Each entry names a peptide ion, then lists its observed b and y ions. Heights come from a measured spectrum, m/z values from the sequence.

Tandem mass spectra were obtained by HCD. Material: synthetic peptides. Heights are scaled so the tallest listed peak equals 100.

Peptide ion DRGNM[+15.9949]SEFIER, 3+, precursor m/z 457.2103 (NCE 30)
m/z 175.119, Int. 21 <y1>
m/z 209.126, Int. 1 <y3++>
m/z 222.104, Int. 1 <b4++>
m/z 272.135, Int. 4 <b2>
m/z 282.661, Int. 2 <y4++>
m/z 295.621, Int. 11 <b5++>
m/z 304.162, Int. 19 <y2>
m/z 417.246, Int. 37 <y3>
m/z 443.200, Int. 40 <b4>
m/z 564.314, Int. 100 <y4>
m/z 590.235, Int. 16 <b5>
m/z 627.798, Int. 1 <y10++>
m/z 677.267, Int. 9 <b6>
m/z 693.357, Int. 21 <y5>
m/z 780.389, Int. 14 <y6>
m/z 806.310, Int. 11 <b7>
m/z 953.378, Int. 2 <b8>

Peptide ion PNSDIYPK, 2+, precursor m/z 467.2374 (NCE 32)
m/z 147.113, Int. 20 <y1>
m/z 212.103, Int. 22 <b2>
m/z 244.166, Int. 100 <y2>
m/z 299.135, Int. 7 <b3>
m/z 407.229, Int. 24 <y3>
m/z 414.162, Int. 26 <b4>
m/z 520.313, Int. 11 <y4>
m/z 527.246, Int. 12 <b5>
m/z 635.340, Int. 4 <y5>
m/z 690.309, Int. 5 <b6>
m/z 722.372, Int. 19 <y6>
m/z 836.415, Int. 33 <y7>

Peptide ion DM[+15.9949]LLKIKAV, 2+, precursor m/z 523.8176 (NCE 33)
m/z 118.086, Int. 20 <y1>
m/z 189.123, Int. 39 <y2>
m/z 263.070, Int. 100 <b2>
m/z 317.218, Int. 34 <y3>
m/z 336.244, Int. 2 <y6++>
m/z 376.154, Int. 54 <b3>
m/z 392.786, Int. 8 <y7++>
m/z 429.760, Int. 4 <b7++>
m/z 430.302, Int. 18 <y4>
m/z 465.278, Int. 24 <b8++>
m/z 466.304, Int. 8 <y8++>
m/z 489.238, Int. 20 <b4>
m/z 558.397, Int. 37 <y5>
m/z 617.333, Int. 4 <b5>
m/z 671.481, Int. 36 <y6>
m/z 730.417, Int. 22 <b6>
m/z 784.565, Int. 32 <y7>
m/z 858.512, Int. 7 <b7>
m/z 929.549, Int. 3 <b8>